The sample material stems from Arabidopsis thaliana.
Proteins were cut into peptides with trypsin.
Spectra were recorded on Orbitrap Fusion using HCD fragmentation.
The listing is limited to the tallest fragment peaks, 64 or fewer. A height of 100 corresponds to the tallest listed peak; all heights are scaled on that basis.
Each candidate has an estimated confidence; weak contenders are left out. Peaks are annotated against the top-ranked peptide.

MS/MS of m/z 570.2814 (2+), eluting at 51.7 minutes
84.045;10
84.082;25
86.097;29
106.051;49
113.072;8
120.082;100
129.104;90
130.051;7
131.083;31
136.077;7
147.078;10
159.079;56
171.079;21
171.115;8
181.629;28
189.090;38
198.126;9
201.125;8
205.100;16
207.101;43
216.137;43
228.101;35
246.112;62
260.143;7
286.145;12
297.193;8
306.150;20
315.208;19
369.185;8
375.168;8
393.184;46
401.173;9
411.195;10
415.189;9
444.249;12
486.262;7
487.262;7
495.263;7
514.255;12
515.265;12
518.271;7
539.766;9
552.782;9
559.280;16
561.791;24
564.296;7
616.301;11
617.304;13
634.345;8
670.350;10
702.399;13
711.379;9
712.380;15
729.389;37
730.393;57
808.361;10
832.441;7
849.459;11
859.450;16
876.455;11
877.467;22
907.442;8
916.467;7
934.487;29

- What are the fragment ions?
  106.051 is y(1) +S, 207.101 is y(2) +T, 411.195 is y(4) +FG, 216.137 is b(2) +SK, 315.208 is b(3) +V, 444.249 is b(4) +E, 559.280 is b(5) +D, 616.301 is b(6) +G, 729.389 is b(7) +I, 876.455 is b(8) +F, 189.090 is y(2)-H2O, 246.112 is y(3)-H2O, 393.184 is y(4)-H2O, 198.126 is b(2)-H2O, 297.193 is b(3)-H2O, 711.379 is b(7)-H2O, 916.467 is b(9)-NH3, 131.083 is internal GT-CO, 159.079 is internal GT, 171.115 is internal GI, 205.100 is internal FG, 286.145 is internal DGI, 306.150 is internal FGT, 401.173 is internal VEDG, 415.189 is internal EDGI, 84.045 is imm(E-H2O), 84.082 is imm(K-NH3), 86.097 is imm(L/I), 120.082 is imm(F)

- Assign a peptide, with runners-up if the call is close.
  SKVEDGIFGTS
Confidence in the match: 0.99

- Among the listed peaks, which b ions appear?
  b2, b3, b4, b5, b6, b7 and b8.